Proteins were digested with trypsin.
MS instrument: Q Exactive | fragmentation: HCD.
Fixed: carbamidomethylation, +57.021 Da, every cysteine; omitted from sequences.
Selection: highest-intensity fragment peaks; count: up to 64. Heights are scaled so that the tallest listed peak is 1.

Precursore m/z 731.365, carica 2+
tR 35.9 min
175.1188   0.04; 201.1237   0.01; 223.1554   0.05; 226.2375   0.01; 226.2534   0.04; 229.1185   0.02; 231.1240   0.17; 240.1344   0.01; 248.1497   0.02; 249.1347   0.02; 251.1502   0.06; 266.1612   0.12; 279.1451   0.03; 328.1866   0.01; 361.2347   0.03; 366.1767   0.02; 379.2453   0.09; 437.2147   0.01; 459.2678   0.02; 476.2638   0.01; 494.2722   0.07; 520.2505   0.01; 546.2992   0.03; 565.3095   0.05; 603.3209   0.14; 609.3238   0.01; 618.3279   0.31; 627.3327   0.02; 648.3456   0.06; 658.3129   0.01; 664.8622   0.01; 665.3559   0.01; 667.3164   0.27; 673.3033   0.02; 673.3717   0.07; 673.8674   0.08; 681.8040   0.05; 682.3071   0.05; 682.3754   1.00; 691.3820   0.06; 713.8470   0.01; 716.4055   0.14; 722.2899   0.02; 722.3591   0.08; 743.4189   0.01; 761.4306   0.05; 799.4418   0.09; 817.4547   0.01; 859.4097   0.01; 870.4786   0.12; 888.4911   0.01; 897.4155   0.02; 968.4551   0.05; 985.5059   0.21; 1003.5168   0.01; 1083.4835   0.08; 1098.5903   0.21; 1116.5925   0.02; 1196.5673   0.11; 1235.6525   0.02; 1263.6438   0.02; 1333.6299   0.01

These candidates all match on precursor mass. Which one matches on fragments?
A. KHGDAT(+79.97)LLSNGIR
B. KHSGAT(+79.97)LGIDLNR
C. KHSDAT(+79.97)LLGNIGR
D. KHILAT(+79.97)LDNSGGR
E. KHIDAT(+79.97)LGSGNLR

The answer is KHIDAT(+79.97)LGSGNLR, option E.

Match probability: 99%
Peak assignments: [(175.1188, "y1"), (459.2678, "y4"), (546.2992, "y5"), (603.3209, "y6"), (716.4055, "y7"), (897.4155, "y8"), (968.4551, "y9"), (1083.4835, "y10"), (1196.5673, "y11"), (1333.6299, "y12"), (667.3164, "y12++"), (266.1612, "b2"), (379.2453, "b3"), (494.2722, "b4"), (565.3095, "b5"), (859.4097, "b7"), (799.4418, "y8-H3PO4"), (870.4786, "y9-H3PO4"), (985.5059, "y10-H3PO4"), (1098.5903, "y11-H3PO4"), (1235.6525, "y12-H3PO4"), (618.3279, "y12-H3PO4++"), (658.3129, "y12-H2O++"), (248.1497, "b2-H2O"), (249.1347, "b2-NH3"), (361.2347, "b3-H2O"), (476.2638, "b4-H2O"), (648.3456, "b6-H3PO4"), (761.4306, "b7-H3PO4"), (682.3754, "precursor-H3PO4++"), (722.3591, "precursor-H2O++"), (201.1237, "internal-ID-CO"), (223.1554, "internal-HI-CO"), (229.1185, "internal-ID"), (251.1502, "internal-HI"), (366.1767, "internal-HID"), (437.2147, "internal-HIDA")]